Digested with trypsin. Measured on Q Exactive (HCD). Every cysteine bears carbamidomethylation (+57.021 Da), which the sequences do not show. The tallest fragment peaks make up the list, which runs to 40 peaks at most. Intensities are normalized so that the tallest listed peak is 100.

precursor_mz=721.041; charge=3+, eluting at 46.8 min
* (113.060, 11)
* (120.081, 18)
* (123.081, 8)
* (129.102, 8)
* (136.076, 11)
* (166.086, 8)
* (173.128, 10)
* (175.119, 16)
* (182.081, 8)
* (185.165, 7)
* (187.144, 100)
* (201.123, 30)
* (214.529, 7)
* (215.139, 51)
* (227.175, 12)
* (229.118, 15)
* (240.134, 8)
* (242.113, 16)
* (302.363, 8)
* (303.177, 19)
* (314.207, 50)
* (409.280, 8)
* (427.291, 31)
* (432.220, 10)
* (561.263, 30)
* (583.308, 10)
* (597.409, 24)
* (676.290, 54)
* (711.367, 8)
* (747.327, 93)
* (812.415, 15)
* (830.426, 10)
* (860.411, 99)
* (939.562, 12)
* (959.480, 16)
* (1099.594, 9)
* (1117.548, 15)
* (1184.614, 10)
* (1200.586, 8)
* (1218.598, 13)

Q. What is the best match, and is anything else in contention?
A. TLEGTVQTLTGTVIADEEQR
Posterior probability: 99%
Runners-up: -

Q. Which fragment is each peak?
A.
y1: 175.119
y2: 303.177
y3: 432.220
y4: 561.263
y5: 676.290
y6: 747.327
y7: 860.411
y8: 959.480
y10: 1117.548
y11: 1218.598
b2: 215.139
b8: 830.426
y11-H2O: 1200.586
b6-H2O: 583.308
b7-H2O: 711.367
b8-H2O: 812.415
b12-H2O: 1184.614
a2: 187.144
internal-TV-CO: 173.128
internal-TV: 201.123
internal-TVI: 314.207

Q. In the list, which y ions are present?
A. y1, y2, y3, y4, y5, y6, y7, y8, y10 and y11.

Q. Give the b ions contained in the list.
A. b2 and b8.

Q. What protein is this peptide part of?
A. Uncharacterized protein (C3928_11695, A0A2S6EX11), residues 287 to 306; it is shared, with other genes numbering 5.